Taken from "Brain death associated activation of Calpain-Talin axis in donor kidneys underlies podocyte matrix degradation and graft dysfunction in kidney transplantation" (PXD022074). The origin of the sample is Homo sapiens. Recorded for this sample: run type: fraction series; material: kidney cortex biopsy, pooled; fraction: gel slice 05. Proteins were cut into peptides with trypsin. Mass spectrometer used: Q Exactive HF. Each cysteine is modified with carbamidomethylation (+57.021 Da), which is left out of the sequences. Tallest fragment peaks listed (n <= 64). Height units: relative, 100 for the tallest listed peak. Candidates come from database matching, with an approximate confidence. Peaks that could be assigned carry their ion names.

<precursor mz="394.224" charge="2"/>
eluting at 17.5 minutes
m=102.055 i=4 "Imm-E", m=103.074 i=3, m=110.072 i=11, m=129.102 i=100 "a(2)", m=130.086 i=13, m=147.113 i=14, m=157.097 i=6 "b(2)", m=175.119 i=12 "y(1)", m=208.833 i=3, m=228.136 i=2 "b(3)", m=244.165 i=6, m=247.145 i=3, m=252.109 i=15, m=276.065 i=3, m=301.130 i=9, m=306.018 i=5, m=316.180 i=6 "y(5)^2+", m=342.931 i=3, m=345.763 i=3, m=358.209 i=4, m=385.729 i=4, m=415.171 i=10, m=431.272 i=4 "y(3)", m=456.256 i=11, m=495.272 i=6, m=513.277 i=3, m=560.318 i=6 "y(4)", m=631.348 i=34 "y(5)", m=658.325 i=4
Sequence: GVAEQKR (0.90)
Modified residues: none
Intensity explained: 57%
Bond coverage: 4 of 6
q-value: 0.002
Taxon: Homo sapiens
Measured neutral mass: 786.433 Da